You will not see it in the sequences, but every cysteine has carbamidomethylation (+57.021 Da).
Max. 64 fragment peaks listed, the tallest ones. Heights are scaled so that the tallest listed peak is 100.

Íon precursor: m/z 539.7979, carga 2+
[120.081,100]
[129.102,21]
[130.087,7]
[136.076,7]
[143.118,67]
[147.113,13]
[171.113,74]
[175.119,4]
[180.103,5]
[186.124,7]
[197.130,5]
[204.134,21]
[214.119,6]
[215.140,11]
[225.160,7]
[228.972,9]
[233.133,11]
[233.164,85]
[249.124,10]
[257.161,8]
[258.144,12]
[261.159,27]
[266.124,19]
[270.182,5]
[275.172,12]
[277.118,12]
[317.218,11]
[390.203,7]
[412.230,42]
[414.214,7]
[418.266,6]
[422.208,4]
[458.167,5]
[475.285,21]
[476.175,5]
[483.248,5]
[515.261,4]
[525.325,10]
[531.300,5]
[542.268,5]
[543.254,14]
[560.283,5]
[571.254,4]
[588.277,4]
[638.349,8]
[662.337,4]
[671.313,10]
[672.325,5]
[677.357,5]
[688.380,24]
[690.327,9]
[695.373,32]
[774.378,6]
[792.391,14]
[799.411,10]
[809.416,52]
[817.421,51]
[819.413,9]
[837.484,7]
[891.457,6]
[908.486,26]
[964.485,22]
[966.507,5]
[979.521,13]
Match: VAVNGYGTIGK
Confidence in the match: confident
Formula: C48H79N13O15
Calculated mass: 1077.5819 Da
Share of listed intensity explained: 40%
Bond coverage: 10 of 10
Explained peaks: 129.102 y1-H2O, 130.087 y1-NH3, 136.076 imm Y, 143.118 a2, 147.113 y1, 171.113 b2, 186.124 y2-H2O, 204.134 y2, 270.182 b3, 317.218 y3, 418.266 y4, 475.285 y5, 638.349 y6, 677.357 y7-H2O, 695.373 y7, 792.391 y8-NH3, 809.416 y8, 891.457 y9-NH3, 908.486 y9, 979.521 y10

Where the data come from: Sample conditions: organism: Metallosphaera javensis; material: whole cells; treatment: none (host monoculture). Proteins were subjected to digestion with trypsin. MS/MS on Orbitrap Exploris 480, fragmentation by HCD.